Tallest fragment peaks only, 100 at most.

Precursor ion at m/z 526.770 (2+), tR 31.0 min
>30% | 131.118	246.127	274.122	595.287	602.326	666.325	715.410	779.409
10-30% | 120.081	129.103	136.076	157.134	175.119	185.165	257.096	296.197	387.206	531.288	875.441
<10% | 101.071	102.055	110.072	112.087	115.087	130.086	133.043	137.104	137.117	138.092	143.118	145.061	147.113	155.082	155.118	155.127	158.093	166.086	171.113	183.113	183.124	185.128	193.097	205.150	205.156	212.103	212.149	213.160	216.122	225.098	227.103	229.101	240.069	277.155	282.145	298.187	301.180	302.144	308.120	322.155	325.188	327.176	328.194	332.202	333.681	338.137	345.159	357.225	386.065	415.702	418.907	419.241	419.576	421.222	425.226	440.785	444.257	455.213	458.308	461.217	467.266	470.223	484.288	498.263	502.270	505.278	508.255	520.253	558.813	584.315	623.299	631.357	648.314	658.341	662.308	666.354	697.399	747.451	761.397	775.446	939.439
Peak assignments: 175.119 y1 +R, 322.155 y2 +M[+15.9949], 421.222 y3 +V, 508.255 y4 +S, 595.287 y5 +S, 666.325 y6 +A, 779.409 y7 +L, 939.439 y8 +C[+57.0215], 470.223 y8++, 274.122 b2 +LC[+57.0215], 387.206 b3 +L, 158.093 y1-NH3, 357.225 y3-CH4SO, 444.257 y4-CH4SO, 531.288 y5-CH4SO, 602.326 y6-CH4SO, 648.314 y6-H2O, 715.410 y7-CH4SO, 761.397 y7-H2O, 875.441 y8-CH4SO, 461.217 y8-H2O++, 246.127 a2, 345.159 C[+57.0215]LA internal, 112.087 Imm-R-NH3, 133.043 Imm-C(cam)
ID: LC[+57.0215]LASSVM[+15.9949]R
Confidence: probable, 90%
Not ruled out: none found
PTMs: carbamidomethylation on C2 and oxidation on M8
Chemical formula: C42H77N13O14S2
Calculated mass: 1051.5154 Da
Protein: Bromodomain-containing protein 8 (BRD8, Q9H0E9)
Neutral mass: 1051.525 Da
Order taken from the database: none

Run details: The biological source of the sample is Homo sapiens. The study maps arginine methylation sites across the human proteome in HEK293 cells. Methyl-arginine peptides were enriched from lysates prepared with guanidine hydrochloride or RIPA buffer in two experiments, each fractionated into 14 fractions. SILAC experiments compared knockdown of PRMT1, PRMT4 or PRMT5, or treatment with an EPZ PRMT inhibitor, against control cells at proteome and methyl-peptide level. Sample details: strain: HEK293; material: cells; method: SILAC labelling; fraction: 01. Digested with trypsin. Peptide fragmentation: HCD.